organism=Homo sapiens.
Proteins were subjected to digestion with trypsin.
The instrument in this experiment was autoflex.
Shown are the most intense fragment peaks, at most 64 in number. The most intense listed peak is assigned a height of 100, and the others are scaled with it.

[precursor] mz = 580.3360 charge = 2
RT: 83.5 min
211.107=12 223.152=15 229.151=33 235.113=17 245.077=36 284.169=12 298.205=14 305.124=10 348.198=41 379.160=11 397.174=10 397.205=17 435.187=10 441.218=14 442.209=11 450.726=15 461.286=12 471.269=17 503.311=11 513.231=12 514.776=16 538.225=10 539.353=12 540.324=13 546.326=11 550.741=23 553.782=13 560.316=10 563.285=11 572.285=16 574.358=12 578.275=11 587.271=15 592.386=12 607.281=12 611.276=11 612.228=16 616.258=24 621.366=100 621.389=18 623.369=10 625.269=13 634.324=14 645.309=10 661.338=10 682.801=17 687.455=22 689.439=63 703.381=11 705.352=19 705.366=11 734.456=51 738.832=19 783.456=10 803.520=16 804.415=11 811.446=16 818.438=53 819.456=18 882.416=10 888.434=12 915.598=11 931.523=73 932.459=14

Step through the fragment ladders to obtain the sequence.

The precursor sits at m/z 580.3360 with charge 2+, so the neutral mass is 1158.657 Da.

Stepping through the y ions from the C-terminus, beginning from water plus a proton (19.018):
y2 229.151: +210.133 = a gap that could be L/I + P
y(n) 592.386: +363.235 = a gap, left open
y(n) 689.439: +97.053 = P
y(n) 915.598: +226.159 = a mass that would fit L/I + L/I
Subtract the last y ion from the whole peptide (MH+): 244.07 = a gap that could be D + E

Starting from a proton (1.007), the b series reads from the N-terminus:
b2 245.077: +244.070 = a gap that could be D + E, or M(+15.99) + P
b(n) 705.352: +460.275 = a gap, left open
b(n) 818.438: +113.086 = L/I
b(n) 931.523: +113.085 = L/I
(MH+ - H2O) less the final b ion: 210.13 = a gap that could be L/I + P

b 705.352 plus y 592.386 differs from the neutral mass plus two protons by 137.07 = H

Sequence with mass gaps: [244.070][226.159]PHLL[210.133]. I and L are not distinguished.

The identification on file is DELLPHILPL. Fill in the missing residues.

DE weighs 244.070, for the gap of 244.070.
LL weighs 226.168, for the gap of 226.159.
PL weighs 210.137, for the gap of 210.133.
The whole peptide comes to 1158.665 Da, against 1158.657 measured.

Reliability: near certain
Peaks accounted for: 229.151 = y2, 245.077 = b2, 461.286 = LLPH internal, 592.386 = y5, 689.439 = y6, 705.352 = b6, 818.438 = b7, 915.598 = y8, 931.523 = b8